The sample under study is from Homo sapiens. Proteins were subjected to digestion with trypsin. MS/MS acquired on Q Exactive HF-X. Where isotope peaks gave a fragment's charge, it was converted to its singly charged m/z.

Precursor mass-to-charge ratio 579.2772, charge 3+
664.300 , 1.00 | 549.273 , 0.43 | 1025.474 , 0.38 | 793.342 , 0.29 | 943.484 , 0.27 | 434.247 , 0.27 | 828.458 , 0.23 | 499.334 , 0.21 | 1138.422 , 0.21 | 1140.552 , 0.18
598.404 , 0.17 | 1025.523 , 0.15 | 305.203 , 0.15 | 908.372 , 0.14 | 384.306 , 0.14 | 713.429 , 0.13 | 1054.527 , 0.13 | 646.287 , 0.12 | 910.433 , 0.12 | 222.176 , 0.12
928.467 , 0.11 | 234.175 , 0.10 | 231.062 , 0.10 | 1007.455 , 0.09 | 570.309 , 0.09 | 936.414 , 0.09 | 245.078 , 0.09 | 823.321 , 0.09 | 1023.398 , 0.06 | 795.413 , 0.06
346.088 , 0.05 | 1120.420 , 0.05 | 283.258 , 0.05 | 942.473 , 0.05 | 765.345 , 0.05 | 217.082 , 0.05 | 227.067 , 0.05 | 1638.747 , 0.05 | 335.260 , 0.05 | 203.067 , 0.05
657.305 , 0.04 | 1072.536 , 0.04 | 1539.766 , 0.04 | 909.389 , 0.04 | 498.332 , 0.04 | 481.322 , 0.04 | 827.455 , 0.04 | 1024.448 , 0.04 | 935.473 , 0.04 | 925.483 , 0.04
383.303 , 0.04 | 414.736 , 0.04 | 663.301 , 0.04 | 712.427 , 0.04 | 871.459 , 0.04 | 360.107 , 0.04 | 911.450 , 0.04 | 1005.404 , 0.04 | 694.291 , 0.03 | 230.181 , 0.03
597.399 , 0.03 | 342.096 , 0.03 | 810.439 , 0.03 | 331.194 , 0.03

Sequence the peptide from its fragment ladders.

From precursor m/z 579.2772 and charge 3+, the neutral mass comes to 1734.810 Da.

y ions: C-terminus first, starting mass water plus a proton (19.018):
y 283.258: +264.240 = a gap, not read here
y 384.306: +101.048 = T
y 499.334: +115.028 = D
y 598.404: +99.070 = V
y 713.429: +115.025 = D
y 828.458: +115.029 = D
y 943.484: +115.026 = D
y 1072.536: +129.052 = E
Remaining mass between the last y ion and MH+: 663.28 = a gap, not read here

b ions in order from the N-terminus, measured from a proton (1.007):
b 305.203: +304.196 = a gap, not read here
b 434.247: +129.044 = E
b 549.273: +115.026 = D
b 664.300: +115.027 = D
b 793.342: +129.042 = E
b 908.372: +115.030 = D
b 1023.398: +115.026 = D
b 1138.422: +115.024 = D

What the steps support is <gap 304.196>EDDEDDDVDT<gap 264.240>; they leave the rest open.

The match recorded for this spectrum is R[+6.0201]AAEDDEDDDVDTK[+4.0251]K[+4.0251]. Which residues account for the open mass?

- R[+6.0201]AA: calculated 304.195, observed 304.196
- K[+4.0251]K[+4.0251]: calculated 264.240, observed 264.240
Its calculated mass is 1734.809 Da, and the precursor gives 1734.810.

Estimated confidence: 0.99
Peak identities:
b6 664.300
b5 549.273
b7 793.342
y8 943.484
b4 434.247
y7 828.458
y4 499.334
b10 1138.422
y5 598.404
b3 305.203
b8 908.372
y3 384.306
y6 713.429
y9-H2O 1054.527
b6-H2O 646.287
TK[+4.0251] internal 234.175
DD internal 231.062
ED internal 245.078
b9 1023.398
DDD internal 346.088
b10-H2O 1120.420
y2 283.258
a7 765.345
DT internal 217.082
ED-H2O internal 227.067
DD-CO internal 203.067
y9 1072.536
y4-H2O 481.322
y8-H2O 925.483
y7^2 414.736
EDD internal 360.107
EDD-H2O internal 342.096
y7-H2O 810.439